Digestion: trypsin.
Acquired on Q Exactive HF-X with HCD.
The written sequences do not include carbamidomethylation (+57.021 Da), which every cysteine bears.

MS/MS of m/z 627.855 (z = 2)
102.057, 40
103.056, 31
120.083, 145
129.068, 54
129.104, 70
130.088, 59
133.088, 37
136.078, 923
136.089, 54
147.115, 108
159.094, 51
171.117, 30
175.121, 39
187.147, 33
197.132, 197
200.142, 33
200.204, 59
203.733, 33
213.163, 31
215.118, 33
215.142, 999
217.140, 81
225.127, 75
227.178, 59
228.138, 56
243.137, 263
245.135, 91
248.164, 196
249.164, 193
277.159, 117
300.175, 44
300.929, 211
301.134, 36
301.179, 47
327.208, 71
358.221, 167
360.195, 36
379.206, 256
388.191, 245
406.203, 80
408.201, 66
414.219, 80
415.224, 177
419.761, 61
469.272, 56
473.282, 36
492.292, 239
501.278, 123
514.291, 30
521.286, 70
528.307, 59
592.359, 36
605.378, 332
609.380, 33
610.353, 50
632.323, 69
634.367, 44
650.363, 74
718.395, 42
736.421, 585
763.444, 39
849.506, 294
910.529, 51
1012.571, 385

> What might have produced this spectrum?
* EIYLMLLMTK (99%)

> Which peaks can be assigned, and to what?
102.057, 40 [a1]
103.056, 31 [?]
120.083, 145 [?]
129.068, 54 [?]
129.104, 70 [y1-H2O]
130.088, 59 [y1-NH3]
133.088, 37 [?]
136.078, 923 [imm(Y)]
136.089, 54 [?]
147.115, 108 [y1]
159.094, 51 [?]
171.117, 30 [?]
175.121, 39 [?]
187.147, 33 [?]
197.132, 197 [?]
200.142, 33 [?]
200.204, 59 [?]
203.733, 33 [?]
213.163, 31 [?]
215.118, 33 [?]
215.142, 999 [a2]
217.140, 81 [internal LM-CO]
225.127, 75 [b2-H2O]
227.178, 59 [internal LL]
228.138, 56 [?]
243.137, 263 [b2]
245.135, 91 [internal LM]
248.164, 196 [y2]
249.164, 193 [internal IY-CO]
277.159, 117 [internal IY]
300.175, 44 [?]
300.929, 211 [?]
301.134, 36 [?]
301.179, 47 [?]
327.208, 71 [?]
358.221, 167 [internal LML]
360.195, 36 [?]
379.206, 256 [y3]
388.191, 245 [b3-H2O]
406.203, 80 [b3]
408.201, 66 [internal YLM]
414.219, 80 [?]
415.224, 177 [?]
419.761, 61 [?]
469.272, 56 [?]
473.282, 36 [?]
492.292, 239 [y4]
501.278, 123 [b4-H2O]
514.291, 30 [?]
521.286, 70 [internal IYLM]
528.307, 59 [?]
592.359, 36 [?]
605.378, 332 [y5]
609.380, 33 [?]
610.353, 50 [?]
632.323, 69 [b5-H2O]
634.367, 44 [?]
650.363, 74 [?]
718.395, 42 [?]
736.421, 585 [y6]
763.444, 39 [?]
849.506, 294 [y7]
910.529, 51 [?]
1012.571, 385 [y8]

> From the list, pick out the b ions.
b2 and b3.

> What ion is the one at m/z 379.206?
Peak m/z 379.206 -> y3: the last 3 residues (MTK), charge 1+.